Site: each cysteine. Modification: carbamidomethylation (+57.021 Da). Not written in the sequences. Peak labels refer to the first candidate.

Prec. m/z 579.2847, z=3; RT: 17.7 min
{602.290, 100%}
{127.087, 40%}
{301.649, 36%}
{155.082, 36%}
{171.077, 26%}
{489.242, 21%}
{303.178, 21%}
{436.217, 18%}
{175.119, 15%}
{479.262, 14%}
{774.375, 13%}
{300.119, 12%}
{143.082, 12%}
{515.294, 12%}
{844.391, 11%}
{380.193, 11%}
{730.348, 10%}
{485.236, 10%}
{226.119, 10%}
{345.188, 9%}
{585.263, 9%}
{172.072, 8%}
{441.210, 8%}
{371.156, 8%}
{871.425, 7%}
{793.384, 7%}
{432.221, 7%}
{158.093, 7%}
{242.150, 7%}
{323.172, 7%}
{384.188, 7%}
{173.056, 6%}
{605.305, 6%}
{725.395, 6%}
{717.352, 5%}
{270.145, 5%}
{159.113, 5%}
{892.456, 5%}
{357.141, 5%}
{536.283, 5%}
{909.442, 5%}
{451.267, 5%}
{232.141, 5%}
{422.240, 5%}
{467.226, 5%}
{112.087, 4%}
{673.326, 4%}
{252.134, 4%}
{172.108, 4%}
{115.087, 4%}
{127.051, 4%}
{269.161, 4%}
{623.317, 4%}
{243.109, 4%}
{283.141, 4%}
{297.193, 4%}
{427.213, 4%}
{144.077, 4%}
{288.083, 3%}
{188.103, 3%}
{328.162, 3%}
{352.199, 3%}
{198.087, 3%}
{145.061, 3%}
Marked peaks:
175.119: y(1)
232.141: y(2)
303.178: y(3)
432.221: y(4)
489.242: y(5)
602.290: y(6)
301.649: y(6) 2+
673.326: y(7)
730.348: y(8)
844.391: y(9)
155.082: b(2)
252.134: b(3)
380.193: b(5)
479.262: b(6)
536.283: b(7)
623.317: b(8)
793.384: b(10)
892.456: b(11)
158.093: y(1)-NH3
585.263: y(6)-NH3
328.162: y(7)-H2O 2+
605.305: b(8)-H2O
127.087: a(2)
352.199: a(5)
451.267: a(6)
127.051: int. GS-H2O
143.082: int. P(+15.99)G-CO
144.077: int. NG-CO
145.061: int. GS
171.077: int. P(+15.99)G
172.072: int. NG
226.119: int. PGA
243.109: int. NGA
270.145: int. P(+15.99)GV
300.119: int. P(+15.99)GE
323.172: int. PPGA
371.156: int. AP(+15.99)GE
384.188: int. P(+15.99)GVN
422.240: int. PPGAV
441.210: int. P(+15.99)GVNG
112.087: immonium R-NH3
Top candidate: GPPGAVGSP(+15.99)GVNGAP(+15.99)GEAGR
Confidence in the match: 75%
Next best: other (prob. 25%)
Measured neutral mass: 1734.832 Da

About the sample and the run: Source species: Homo sapiens. Experimental condition: material: Achilles tendon; extract: fascicle (laser capture). Cleavage enzyme: trypsin. Measured on Q Exactive.